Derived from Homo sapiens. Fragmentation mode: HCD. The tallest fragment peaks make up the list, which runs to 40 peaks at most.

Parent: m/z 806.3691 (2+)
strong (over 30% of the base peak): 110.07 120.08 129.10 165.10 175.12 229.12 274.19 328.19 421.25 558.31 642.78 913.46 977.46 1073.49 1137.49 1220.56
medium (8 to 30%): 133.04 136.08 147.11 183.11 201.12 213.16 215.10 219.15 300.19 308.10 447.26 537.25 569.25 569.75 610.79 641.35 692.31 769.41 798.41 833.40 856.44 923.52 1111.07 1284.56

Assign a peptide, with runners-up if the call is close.
LDVFC[+57.0215]GSQM[+15.9949]HFVR
Match probability: 99%

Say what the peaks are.
- 110.07: Imm-H
- 120.08: Imm-F
- 133.04: Imm-C(cam)
- 175.12: y1
- 201.12: a2
- 215.10: internal DV
- 229.12: b2
- 274.19: y2
- 300.19: a3
- 308.10: internal FC[+57.0215]
- 328.19: b3
- 421.25: y3
- 537.25: y9-CH4SO(2+)
- 558.31: y4
- 569.25: y9(2+)
- 569.75: y9(2+)+i
- 610.79: y10-CH4SO(2+)
- 641.35: y5-CH4SO
- 642.78: y10(2+)
- 769.41: y6-CH4SO
- 833.40: y6
- 856.44: y7-CH4SO
- 913.46: y8-CH4SO
- 977.46: y8
- 1073.49: y9-CH4SO
- 1137.49: y9
- 1220.56: y10-CH4SO
- 1284.56: y10

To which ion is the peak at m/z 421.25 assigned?
You are looking at y3 at m/z 421.25, which corresponds to the last 3 residues (FVR), charge 1+.

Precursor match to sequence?
The m/z calculates to 806.3740, so the error is -6.0 ppm.

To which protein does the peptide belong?
Glucose-6-phosphate 1-dehydrogenase (G6PD, P11413), residues 442 to 454.

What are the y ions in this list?
y1, y2, y3, y4, y6, y8, y9 and y10.